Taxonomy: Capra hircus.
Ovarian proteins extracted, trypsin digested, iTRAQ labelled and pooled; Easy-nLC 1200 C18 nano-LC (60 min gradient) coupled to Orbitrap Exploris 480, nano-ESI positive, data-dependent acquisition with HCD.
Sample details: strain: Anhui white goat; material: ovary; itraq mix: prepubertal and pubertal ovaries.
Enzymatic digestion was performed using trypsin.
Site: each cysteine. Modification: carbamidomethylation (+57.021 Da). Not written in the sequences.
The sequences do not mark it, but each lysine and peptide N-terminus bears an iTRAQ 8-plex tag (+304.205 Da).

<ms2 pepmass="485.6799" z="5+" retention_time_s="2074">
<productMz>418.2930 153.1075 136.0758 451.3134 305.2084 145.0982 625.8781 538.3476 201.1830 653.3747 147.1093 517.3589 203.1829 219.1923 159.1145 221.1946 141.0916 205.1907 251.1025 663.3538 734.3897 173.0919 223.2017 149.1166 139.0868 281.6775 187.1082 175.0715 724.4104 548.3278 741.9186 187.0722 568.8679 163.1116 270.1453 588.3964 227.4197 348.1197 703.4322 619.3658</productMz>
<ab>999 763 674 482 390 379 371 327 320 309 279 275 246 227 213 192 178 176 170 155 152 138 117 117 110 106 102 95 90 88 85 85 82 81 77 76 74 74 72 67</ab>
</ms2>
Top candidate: IVADKDYSVTAN(+0.98)SK
Match confidence: 99%
Elemental formula: C86[13C]21H178N25[15N]3O34 | Calculated monoisotopic mass: 2423.3676 Da | Error: -1.8 ppm | Explained intensity: 57% | Order not fixed by the main ion series: K5-D6, Y7-T10
Peak identities:
y1: 451.3134
y2: 538.3476
y3: 653.3747
y4: 724.4104
b1: 418.2930
b2: 517.3589
b3: 588.3964
b4: 703.4322
b6(2+): 625.8781
b8-H2O(2+): 741.9186
internal TA: 173.0919
internal AD: 187.0722
internal SV: 187.1082
internal YS: 251.1025
internal DK: 548.3278
internal ADK: 619.3658
internal DKD: 663.3538
internal ADKD: 734.3897
Y immonium: 136.0758
cleaved tag: 305.2084